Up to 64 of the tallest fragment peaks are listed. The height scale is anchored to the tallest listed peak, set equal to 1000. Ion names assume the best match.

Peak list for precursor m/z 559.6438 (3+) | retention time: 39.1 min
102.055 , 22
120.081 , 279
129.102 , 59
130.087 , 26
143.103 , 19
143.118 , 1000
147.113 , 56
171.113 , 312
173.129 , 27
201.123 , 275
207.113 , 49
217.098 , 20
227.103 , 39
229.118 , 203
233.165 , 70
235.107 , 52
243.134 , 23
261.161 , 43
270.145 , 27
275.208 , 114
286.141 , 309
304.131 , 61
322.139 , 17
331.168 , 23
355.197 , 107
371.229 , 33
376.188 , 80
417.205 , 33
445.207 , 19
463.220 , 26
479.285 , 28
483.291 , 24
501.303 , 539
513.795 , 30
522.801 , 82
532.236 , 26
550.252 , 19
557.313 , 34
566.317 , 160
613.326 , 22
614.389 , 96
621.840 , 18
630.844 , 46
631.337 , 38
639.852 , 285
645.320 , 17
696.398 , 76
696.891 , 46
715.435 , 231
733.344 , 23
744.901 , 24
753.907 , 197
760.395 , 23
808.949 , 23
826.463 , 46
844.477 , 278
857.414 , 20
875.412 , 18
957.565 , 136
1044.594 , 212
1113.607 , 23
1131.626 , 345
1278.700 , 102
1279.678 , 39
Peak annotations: {"y_1": 147.113, "y_2": 275.208, "y_4": 501.303, "y_5": 614.389, "y_6": 715.435, "y_7": 844.477, "y_8": 957.565, "y_8^2": 479.285, "y_9": 1044.594, "y_9^2": 522.801, "y_10": 1131.626, "y_10^2": 566.317, "y_11": 1278.700, "y_11^2": 639.852, "y_12^2": 696.398, "y_13^2": 753.907, "b_2": 171.113, "b_3": 286.141, "y_1-H2O": 129.102, "y_1-NH3": 130.087, "y_4-H2O": 483.291, "y_7-H2O": 826.463, "y_9-H2O^2": 513.795, "y_10-H2O": 1113.607, "y_10-H2O^2": 557.313, "y_11-H2O^2": 630.844, "y_11-NH3^2": 631.337, "y_13-H2O^2": 744.901, "a_2": 143.118, "int. SL-CO": 173.129, "int. SL": 201.123, "int. FS-CO": 207.113, "int. FS-H2O": 217.098, "int. PE": 227.103, "int. LD": 229.118, "int. LF-CO": 233.165, "int. FS": 235.107, "int. LE": 243.134, "int. LF": 261.161, "int. FSS-H2O": 304.131, "int. FSS": 322.139, "int. PEK": 355.197, "int. DLF": 376.188, "int. DLFS": 463.220, "Imm-E": 102.055, "Imm-F": 120.081}
Interpretation: GLDLFSSLETLPEKK - secure
Precursor error: +3.8 ppm; Backbone bonds with an ion: 12 of 14; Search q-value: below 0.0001; Organism: Cellulophaga lytica

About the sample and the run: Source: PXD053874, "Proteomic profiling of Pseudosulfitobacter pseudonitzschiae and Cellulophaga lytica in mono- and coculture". The study's record names Cellulophaga lytica and Pseudosulfitobacter pseudonitzschiae. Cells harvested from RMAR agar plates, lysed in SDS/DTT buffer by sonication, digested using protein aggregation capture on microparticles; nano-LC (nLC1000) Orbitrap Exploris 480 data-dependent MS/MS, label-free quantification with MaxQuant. Sample conditions: material: cells from agar colonies; medium: RMAR agar (1.2% agar). Proteins were subjected to digestion with trypsin. Measured on Orbitrap Exploris 480 (HCD).